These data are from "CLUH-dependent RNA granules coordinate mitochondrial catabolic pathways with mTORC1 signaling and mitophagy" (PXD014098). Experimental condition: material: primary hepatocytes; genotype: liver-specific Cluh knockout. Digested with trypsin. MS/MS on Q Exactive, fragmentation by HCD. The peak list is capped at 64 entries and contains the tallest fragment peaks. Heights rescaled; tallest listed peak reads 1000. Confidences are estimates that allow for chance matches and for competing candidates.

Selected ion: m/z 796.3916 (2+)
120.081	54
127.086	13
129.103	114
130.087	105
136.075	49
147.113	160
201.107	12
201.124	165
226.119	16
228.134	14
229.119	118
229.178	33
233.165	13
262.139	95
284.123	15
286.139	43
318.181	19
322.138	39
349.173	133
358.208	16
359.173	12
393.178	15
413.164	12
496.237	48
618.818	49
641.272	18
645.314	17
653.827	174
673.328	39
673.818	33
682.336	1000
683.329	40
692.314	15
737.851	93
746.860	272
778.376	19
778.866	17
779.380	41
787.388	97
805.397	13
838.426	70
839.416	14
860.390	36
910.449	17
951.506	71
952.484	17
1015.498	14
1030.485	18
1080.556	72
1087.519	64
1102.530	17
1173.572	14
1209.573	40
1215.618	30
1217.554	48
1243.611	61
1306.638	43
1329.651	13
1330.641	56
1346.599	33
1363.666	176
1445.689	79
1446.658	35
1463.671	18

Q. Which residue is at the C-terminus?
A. K (lysine).

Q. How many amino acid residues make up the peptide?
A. 13 residues long.

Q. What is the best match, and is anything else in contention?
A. VEGPEEIRWFSDK (99%)

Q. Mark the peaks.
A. 120.08: F immonium, 129.10: y1-H2O, 130.09: y1-NH3, 147.11: y1, 201.12: a2, 229.12: b2, 262.14: y2, 284.12: internal EGP, 286.14: b3, 349.17: y3, 413.16: internal EGPE, 496.24: y4, 641.27: b6, 645.31: y10-NH3^2, 653.83: y10^2, 673.33: y11-H2O^2, 673.82: y11-NH3^2, 682.34: y11^2, 737.85: y12-H2O^2, 746.86: y12^2, 787.39: prec-H2O^2, 838.43: y6, 910.45: b8, 951.51: y7, 1080.56: y8, 1209.57: y9, 1215.62: a10, 1243.61: b10, 1306.64: y10, 1330.64: b11, 1363.67: y11, 1445.69: b12